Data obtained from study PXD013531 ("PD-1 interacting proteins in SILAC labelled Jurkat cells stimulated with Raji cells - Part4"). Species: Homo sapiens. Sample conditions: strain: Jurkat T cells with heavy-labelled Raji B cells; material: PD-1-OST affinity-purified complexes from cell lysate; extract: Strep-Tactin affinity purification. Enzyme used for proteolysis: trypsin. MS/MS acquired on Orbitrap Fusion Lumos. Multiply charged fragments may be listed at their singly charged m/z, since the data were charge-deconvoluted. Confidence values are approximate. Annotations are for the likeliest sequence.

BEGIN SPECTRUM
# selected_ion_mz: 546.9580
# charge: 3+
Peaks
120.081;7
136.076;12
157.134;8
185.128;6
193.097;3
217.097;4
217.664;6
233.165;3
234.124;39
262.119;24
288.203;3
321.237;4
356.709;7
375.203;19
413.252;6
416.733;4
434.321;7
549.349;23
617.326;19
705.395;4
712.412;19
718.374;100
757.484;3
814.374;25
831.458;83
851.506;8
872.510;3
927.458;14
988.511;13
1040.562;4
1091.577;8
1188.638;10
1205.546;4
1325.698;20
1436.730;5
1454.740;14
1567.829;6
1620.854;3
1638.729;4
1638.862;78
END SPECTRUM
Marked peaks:
- 321.237: y2
- 434.321: y3
- 217.664: y3^2+
- 549.349: y4
- 712.412: y5
- 356.709: y5^2+
- 413.252: y6^2+
- 1188.638: y9
- 1325.698: y10
- 1567.829: y12
- 185.128: b2
- 814.374: b7
- 927.458: b8
- 1205.546: b10
- 1454.740: b12
- 1436.730: b12-H2O
- 157.134: a2
- 1638.862: p
- 120.081: imm. F
- 136.076: imm. Y
Match: ALEHFTDLYDIK(+8)R(+10)
Probability: 99%
Could also be: nothing close
Modifications: a heavy SILAC label on K12 and a heavy SILAC label on R13
Monoisotopic mass: 1637.8532 Da
Error: -0.6 ppm
Explained intensity: 45%
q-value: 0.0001
Organism: Homo sapiens